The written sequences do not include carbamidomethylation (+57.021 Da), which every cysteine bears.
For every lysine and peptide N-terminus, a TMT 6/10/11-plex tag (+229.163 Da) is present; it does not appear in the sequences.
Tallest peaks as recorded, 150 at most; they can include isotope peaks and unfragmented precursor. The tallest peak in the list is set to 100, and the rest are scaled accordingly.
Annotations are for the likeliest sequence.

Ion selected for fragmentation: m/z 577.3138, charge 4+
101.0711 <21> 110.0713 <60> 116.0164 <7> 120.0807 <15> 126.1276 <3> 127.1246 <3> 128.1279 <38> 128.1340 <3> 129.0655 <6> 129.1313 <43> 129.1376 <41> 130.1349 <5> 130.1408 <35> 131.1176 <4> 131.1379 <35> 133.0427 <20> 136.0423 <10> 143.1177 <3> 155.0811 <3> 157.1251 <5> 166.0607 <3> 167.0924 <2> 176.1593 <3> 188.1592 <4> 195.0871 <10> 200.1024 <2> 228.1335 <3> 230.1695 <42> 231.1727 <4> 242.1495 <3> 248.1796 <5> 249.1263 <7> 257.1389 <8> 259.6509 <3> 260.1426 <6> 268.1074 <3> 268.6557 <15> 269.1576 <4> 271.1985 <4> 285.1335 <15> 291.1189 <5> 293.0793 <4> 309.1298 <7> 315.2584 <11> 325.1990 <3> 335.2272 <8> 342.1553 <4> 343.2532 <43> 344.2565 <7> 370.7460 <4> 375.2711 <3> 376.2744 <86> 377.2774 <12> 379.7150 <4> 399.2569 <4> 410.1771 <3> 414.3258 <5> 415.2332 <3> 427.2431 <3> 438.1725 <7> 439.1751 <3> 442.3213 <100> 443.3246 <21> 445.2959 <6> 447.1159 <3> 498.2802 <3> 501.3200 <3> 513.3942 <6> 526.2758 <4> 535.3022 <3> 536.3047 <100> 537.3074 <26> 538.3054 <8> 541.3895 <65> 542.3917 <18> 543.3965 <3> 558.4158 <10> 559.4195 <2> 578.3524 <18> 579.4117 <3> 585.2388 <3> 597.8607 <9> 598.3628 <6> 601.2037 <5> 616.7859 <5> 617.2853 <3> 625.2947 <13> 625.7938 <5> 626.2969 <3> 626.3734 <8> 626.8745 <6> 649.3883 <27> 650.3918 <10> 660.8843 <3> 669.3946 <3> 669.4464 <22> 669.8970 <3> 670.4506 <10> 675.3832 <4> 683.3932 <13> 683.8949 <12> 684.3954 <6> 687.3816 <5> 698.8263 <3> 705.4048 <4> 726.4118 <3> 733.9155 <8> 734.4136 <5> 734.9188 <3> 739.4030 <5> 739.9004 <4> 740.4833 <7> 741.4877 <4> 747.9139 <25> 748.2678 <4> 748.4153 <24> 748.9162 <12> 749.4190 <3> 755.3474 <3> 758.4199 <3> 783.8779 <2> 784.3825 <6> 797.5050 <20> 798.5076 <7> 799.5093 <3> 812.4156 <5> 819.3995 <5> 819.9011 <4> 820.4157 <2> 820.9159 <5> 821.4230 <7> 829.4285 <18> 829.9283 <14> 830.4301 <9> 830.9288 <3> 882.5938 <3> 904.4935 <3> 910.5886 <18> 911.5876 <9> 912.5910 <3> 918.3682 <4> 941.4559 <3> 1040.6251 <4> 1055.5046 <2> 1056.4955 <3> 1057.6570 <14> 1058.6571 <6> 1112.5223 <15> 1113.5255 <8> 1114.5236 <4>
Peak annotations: 376.2744 (y1 +K); 536.3047 (y2 +C); 268.6557 (y2^2+); 649.3883 (y3 +L); 325.1990 (y3^2+); 812.4156 (y4 +M[Dioxidation]); 941.4559 (y5 +E); 1055.5046 (y6 +N); 1112.5223 (y7 +G); 625.2947 (y8^2+ +H); 698.8263 (y9^2+ +F); 783.8779 (y11^2+ +GL); 819.3995 (y12^2+ +A); 343.2532 (b1 +L); 442.3213 (b2 +V); 541.3895 (b3 +V); 669.4464 (b4 +Q); 740.4833 (b5 +A); 797.5050 (b6 +G); 910.5886 (b7 +L); 1057.6570 (b8 +F); 597.8607 (b9^2+ +H); 626.3734 (b10^2+ +G); 683.3932 (b11^2+ +N); 747.9139 (b12^2+ +E); 829.4285 (b13^2+ +M[Dioxidation]); 260.1426 (y2-NH3^2+); 616.7859 (y8-NH3^2+); 1040.6251 (b8-NH3); 739.4030 (b12-NH3^2+); 820.4157 (b13-H2O^2+); 820.9159 (b13-NH3^2+); 315.2584 (a1); 414.3258 (a2); 513.3942 (a3); 882.5938 (a7); 129.0655 (AG internal); 167.0924 (HG-CO internal); 195.0871 (HG internal); 200.1024 (QA internal); 228.1335 (VQ internal); 242.1495 (AGL internal); 257.1389 (FH-CO internal); 285.1335 (FH internal); 293.0793 (EM[Dioxidation] internal); 309.1298 (HGN internal); 342.1553 (FHG internal); 438.1725 (HGNE internal); 101.0711 (Imm-Q); 110.0713 (Imm-H); 120.0807 (Imm-F); 133.0427 (Imm-C(cam)); 230.1695 (tag ion); 126.1276 (reporter ion); 127.1246 (reporter ion); 128.1279 (reporter ion); 128.1340 (reporter ion); 129.1313 (reporter ion); 129.1376 (reporter ion); 130.1349 (reporter ion); 130.1408 (reporter ion); 131.1379 (reporter ion); 231.1727 (tag ion isotope); 269.1576 (y2^2+ isotope); 344.2565 (b1 isotope); 377.2774 (y1 isotope); 439.1751 (HGNE internal isotope); 443.3246 (b2 isotope); 537.3074 (y2 isotope); 542.3917 (b3 isotope); 543.3965 (b3 2nd isotope); 598.3628 (b9^2+ isotope); 617.2853 (y8-NH3^2+ isotope); 625.7938 (y8^2+ isotope); 626.2969 (y8^2+ 2nd isotope); 626.8745 (b10^2+ isotope); 650.3918 (y3 isotope); 670.4506 (b4 isotope); 683.8949 (b11^2+ isotope); 684.3954 (b11^2+ 2nd isotope); 739.9004 (b12-NH3^2+ isotope); 741.4877 (b5 isotope); 748.4153 (b12^2+ isotope); 748.9162 (b12^2+ 2nd isotope); 749.4190 (b12^2+ 3rd isotope); 798.5076 (b6 isotope); 799.5093 (b6 2nd isotope); 819.9011 (y12^2+ isotope); 821.4230 (b13-NH3^2+ isotope); 829.9283 (b13^2+ isotope); 830.4301 (b13^2+ 2nd isotope); 830.9288 (b13^2+ 3rd isotope); 911.5876 (b7 isotope); 912.5910 (b7 2nd isotope); 1058.6571 (b8 isotope); 1113.5255 (y7 isotope); 1114.5236 (y7 2nd isotope)
Call: LVVQAGLFHGNEM[Dioxidation]LCK
Match confidence: 90%
PTMs: dioxidation on M13; Calculated monoisotopic mass: 2305.2328 Da; Precursor mass error: -2.9 ppm

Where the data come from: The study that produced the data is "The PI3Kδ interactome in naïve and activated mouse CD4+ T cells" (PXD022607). Biological source: Mus musculus. Recorded for this sample: material: CD4+ T cell blasts; extract: streptavidin affinity purification; mixed: p110δ-AviTag vs control pull-down, unstimulated vs TCR-stimulated. Peptides were generated by digestion with trypsin. The measurements used Q Exactive Plus as the mass spectrometer and HCD for fragmentation.